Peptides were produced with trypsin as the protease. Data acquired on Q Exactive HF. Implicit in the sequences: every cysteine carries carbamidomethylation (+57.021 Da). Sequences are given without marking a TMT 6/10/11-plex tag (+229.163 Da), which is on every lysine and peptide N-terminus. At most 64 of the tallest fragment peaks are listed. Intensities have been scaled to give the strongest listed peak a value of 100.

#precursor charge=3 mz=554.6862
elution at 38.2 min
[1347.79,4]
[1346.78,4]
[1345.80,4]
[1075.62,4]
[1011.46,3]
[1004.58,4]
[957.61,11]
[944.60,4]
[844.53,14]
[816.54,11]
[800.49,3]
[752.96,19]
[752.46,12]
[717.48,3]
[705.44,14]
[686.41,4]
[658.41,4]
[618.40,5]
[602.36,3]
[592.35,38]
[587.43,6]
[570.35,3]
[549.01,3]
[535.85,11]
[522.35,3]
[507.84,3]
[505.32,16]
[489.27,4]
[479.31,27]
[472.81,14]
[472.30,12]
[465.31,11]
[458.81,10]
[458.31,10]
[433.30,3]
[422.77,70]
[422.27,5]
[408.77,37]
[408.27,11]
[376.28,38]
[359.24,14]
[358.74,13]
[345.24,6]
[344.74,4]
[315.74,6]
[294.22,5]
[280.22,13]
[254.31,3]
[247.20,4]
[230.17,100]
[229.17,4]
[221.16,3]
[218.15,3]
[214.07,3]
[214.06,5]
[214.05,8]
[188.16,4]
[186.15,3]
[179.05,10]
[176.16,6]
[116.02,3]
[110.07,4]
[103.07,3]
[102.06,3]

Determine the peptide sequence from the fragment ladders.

A neutral mass of 1661.037 Da follows from the precursor at m/z 554.6862 with charge 3+.

Here is the y series, read from the C-terminus and starting from water plus a proton (19.018):
y1 376.28: +357.26 = K(+229.16)
y2 505.32: +129.04 = E
y3 592.35: +87.03 = S
y4 705.44: +113.09 = L/I
y(n) 1004.58: +299.14 = an unread stretch
y(n) 1075.62: +71.04 = A
How far from the last y ion to MH+? 586.42 = K(+229.16) with the terminal +229.16

b ladder as read from the N-terminus, with a proton (1.007) as the base:
b1 587.43: +586.42 = K(+229.16) with the terminal +229.16
b(n) 844.53: +257.10 = maybe A + W, or C(+57.02) + P, or E + Q; order not shown
b(n) 957.61: +113.08 = L/I

Across the two ladders, b 844.53 to the complement of y 1004.58: 186.06 = maybe A + D, or E + G; order not shown

Result: KA[186.06 Da]LLSEK, incomplete where a mass is shown. L is written for L/I.

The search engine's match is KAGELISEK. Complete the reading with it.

- GE: calculated 186.064, observed 186.06
Calculated mass 1661.033 Da; observed 1661.037 Da.

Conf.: 99%
Marked peaks:
mz,ion
376.28,y1
505.32,y2
592.35,y3
705.44,y4
1004.58,y7
1075.62,y8
587.43,b1
294.22,b1^2
844.53,b4
422.77,b4^2
957.61,b5
479.31,b5^2
535.85,b6^2
816.54,a4
549.01,prec-17^3
102.06,immonium E
230.17,whole tag